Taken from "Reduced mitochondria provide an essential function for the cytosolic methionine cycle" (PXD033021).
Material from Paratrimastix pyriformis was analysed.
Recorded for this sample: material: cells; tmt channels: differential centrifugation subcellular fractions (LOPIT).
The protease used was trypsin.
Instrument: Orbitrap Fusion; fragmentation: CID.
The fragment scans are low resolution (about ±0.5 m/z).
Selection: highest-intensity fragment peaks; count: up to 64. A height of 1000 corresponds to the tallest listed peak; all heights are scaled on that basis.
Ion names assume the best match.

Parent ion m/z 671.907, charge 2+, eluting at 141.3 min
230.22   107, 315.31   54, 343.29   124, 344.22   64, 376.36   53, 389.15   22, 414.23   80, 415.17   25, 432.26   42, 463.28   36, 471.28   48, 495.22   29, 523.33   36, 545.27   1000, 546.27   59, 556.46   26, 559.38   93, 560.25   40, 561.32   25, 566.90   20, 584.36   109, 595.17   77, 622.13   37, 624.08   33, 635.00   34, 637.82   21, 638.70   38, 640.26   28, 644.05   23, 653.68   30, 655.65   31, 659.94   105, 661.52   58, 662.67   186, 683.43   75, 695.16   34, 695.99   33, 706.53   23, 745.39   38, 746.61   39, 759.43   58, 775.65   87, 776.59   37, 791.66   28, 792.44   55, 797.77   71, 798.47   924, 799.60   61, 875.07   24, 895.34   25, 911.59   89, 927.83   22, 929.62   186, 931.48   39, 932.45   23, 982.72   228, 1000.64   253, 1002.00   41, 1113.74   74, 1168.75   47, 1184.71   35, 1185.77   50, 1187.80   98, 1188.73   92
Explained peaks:
- 315.31: a1
- 343.29: b1
- 432.26: y3
- 471.28: b3
- 545.27: y4
- 546.27: y4 iso1
- 556.46: a4
- 584.36: b4
- 662.67: precursor-18^2
- 683.43: b5
- 759.43: y6
- 798.47: b6
- 799.60: b6 iso1
- 911.59: b7
- 929.62: y8
- 982.72: b8
- 1000.64: y9
- 1168.75: b9
Suggested sequence: [+229.1629]-LAGLVDLAWR [near certain, 99%]
Modified residues: a TMT 6/10/11-plex tag on the N-terminus
Intensity explained: 63%
Backbone bonds with an ion: 9 of 9
Protein: Lupus brain antigen (PAPYR_5021, A0ABQ8UKL9)
Residues: 2157-2166
Observed mass: 1341.799 Da
Order taken from the database: none